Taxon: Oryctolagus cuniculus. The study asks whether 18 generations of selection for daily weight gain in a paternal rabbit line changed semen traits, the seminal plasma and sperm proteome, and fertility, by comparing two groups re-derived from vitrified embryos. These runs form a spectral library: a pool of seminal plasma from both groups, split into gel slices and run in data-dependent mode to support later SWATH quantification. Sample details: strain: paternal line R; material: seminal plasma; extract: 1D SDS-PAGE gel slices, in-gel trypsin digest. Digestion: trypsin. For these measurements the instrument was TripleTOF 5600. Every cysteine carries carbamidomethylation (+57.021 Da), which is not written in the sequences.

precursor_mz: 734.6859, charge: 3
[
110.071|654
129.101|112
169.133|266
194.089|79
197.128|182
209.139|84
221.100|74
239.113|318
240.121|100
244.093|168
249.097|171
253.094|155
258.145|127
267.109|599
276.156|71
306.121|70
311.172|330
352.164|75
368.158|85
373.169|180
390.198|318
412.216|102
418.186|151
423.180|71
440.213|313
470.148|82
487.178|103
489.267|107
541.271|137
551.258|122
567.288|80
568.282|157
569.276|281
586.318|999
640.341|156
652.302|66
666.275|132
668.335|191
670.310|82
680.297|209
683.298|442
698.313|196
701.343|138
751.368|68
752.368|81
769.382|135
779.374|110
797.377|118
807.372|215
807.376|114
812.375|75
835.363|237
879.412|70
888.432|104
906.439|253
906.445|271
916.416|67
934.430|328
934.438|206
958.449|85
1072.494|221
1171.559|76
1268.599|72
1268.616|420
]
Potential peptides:
- HETSKDHVPVNEQDPVNEK | firm, 99%
Mods: none; Chemical formula: C92H144N28O35; Calculated mass: 2201.0349 Da; Precursor error: +0.4 ppm; Bond coverage: 13 of 18
Assigned peaks:
* 586.318 = y5+
* 110.071 = H immonium
* 267.109 = b2+
* 683.298 = PVNEQD internal
* 1268.616 = y11+
* 311.172 = PVN internal
* 390.198 = y3+
* 239.113 = a2+
* 440.213 = PVNE internal
* 906.445 = a8+
* 169.133 = VP-CO internal
* 835.363 = b7+
* 1072.494 = y9+
* 680.297 = b6-H2O+
* 934.438 = b8+
* 698.313 = b6+
* 197.128 = VP internal
* 373.169 = y3-NH3+
* 249.097 = b2-H2O+
* 244.093 = NE internal
* 253.094 = DH internal
* 418.186 = b7++
* 701.343 = y6+
* 258.145 = y2-H2O+
* 807.376 = a7+
* 129.101 = y1-H2O+
* 489.267 = y4+
* 487.178 = NEQD internal
* 368.158 = b3+
* 958.449 = y8+
* 1171.559 = y10+
* 812.375 = y7-NH3+
* 352.164 = DHV internal
* 276.156 = y2+
* 751.368 = b13++
* 916.416 = b8-H2O+